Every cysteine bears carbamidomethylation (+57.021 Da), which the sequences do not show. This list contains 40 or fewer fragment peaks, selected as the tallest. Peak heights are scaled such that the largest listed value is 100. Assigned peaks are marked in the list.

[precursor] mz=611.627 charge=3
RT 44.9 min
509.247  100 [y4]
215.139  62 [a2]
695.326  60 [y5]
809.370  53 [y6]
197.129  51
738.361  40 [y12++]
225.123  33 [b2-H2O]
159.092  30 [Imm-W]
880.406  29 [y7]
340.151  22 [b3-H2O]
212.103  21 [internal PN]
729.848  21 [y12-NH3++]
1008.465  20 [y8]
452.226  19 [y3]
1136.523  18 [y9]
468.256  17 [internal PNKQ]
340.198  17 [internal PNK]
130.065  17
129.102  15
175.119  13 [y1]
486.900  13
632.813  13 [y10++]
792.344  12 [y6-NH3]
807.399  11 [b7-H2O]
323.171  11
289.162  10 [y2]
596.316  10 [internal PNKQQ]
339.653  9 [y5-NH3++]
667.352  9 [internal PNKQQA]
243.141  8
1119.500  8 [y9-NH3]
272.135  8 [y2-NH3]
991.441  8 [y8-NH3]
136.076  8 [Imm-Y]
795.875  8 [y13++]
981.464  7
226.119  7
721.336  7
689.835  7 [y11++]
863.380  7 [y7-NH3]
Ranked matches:
* ELDPNKQQANWGYNR, probability 99%
Modified residues: none; Bonds covered: 13 of 14; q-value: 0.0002; Protein match: Putative tetratricopeptide repeat domain protein (PBR_1916, D8DZ11); Position in protein: 367-381; Species: Segatella baroniae; Observed mass: 1831.859 Da

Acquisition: Organism: Segatella baroniae B14. Protein cleavage by trypsin. MS/MS on Q Exactive HF, fragmentation by HCD.